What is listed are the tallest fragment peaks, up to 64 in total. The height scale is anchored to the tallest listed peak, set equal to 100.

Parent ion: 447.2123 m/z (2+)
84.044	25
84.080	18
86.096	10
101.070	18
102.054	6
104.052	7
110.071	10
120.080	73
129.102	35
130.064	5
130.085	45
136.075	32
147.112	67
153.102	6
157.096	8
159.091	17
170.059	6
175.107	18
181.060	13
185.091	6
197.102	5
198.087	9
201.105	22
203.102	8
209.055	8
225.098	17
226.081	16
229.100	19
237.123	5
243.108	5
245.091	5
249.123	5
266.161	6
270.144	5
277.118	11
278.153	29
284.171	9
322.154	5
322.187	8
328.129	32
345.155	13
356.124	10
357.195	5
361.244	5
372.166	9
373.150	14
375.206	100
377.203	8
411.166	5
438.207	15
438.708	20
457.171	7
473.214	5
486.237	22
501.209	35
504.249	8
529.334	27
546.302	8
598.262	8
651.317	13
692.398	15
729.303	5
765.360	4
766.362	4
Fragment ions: imm(E-H2O) 84.044 | imm(K-NH3) 84.080 | a1 101.070 | imm(E) 102.054 | imm(M) 104.052 | imm(F) 120.080 | y1-H2O 129.102 | y1-NH3 130.085 | y1 147.112 | internal PM-CO 201.105 | b2-H2O 225.098 | b2-NH3 226.081 | internal PM 229.100 | b2 243.108 | internal FE-CO 249.123 | internal FE 277.118 | y2 278.153 | y3-H2O 357.195 | b3-H2O 372.166 | b3-NH3 373.150 | y3 375.206 | p-H2O 2+ 438.207 | y4-H2O 486.237 | b4-H2O 501.209 | y4 504.249 | b5-H2O 598.262 | y5 651.317 | b6-H2O 729.303 | y6 765.360
What it could be: {"QNFEPMK": 0.99}
Mods: none
Intensity explained: 64%
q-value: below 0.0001
Precursor neutral mass: 892.410 Da
Residues the ladder does not order: none

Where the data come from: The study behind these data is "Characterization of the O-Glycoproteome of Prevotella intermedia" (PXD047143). Organism(s): Prevotella intermedia ATCC 25611 = DSM 20706. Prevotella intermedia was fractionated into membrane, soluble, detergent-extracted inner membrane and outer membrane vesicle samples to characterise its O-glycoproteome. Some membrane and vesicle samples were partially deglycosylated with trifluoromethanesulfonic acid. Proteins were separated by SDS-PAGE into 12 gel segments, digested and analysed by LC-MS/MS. Sample conditions: strain: ATCC 25611. Protein cleavage by trypsin. Measured on Orbitrap Fusion Lumos.